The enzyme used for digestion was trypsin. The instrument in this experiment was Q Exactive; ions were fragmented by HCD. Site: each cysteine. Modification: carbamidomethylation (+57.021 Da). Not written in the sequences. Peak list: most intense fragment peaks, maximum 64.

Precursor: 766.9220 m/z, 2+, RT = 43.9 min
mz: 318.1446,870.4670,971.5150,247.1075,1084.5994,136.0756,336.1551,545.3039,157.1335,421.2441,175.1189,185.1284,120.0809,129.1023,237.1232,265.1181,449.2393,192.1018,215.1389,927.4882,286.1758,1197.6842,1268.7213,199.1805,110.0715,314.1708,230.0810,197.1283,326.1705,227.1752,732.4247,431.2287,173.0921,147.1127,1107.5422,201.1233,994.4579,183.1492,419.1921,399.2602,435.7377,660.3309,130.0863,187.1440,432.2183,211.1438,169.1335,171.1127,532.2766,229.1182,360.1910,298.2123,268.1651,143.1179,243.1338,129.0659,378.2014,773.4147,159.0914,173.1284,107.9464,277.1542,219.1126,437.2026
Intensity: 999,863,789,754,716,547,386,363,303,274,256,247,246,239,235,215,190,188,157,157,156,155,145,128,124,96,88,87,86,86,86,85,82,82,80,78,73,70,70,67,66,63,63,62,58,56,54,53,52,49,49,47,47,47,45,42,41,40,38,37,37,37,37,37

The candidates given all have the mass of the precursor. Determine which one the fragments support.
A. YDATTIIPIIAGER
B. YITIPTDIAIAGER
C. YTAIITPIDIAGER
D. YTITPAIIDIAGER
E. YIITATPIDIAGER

Which one? C, YTAIITPIDIAGER.

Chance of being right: 99%
Interpreted peaks:
175.1189  y1
432.2183  y4
545.3039  y5
660.3309  y6
773.4147  y7
870.4670  y8
435.7377  y8^2+
971.5150  y9
1084.5994  y10
1197.6842  y11
1268.7213  y12
265.1181  b2
336.1551  b3
449.2393  b4
378.2014  y7-18^2+
247.1075  b2-18
318.1446  b3-18
431.2287  b4-18
237.1232  a2
421.2441  a4
129.0659  int. AG
157.1335  int. AI-28
173.0921  int. TA
183.1492  int. PI-28
185.1284  int. AI
187.1440  int. IT-28
197.1283  int. IT-18
199.1805  int. II-28
201.1233  int. ID-28
211.1438  int. PI
215.1389  int. IT
227.1752  int. II
229.1182  int. ID
268.1651  int. TAI-18
286.1758  int. TAI
298.2123  int. AII
326.1705  int. PID
399.2602  int. TAII
136.0756  immonium Y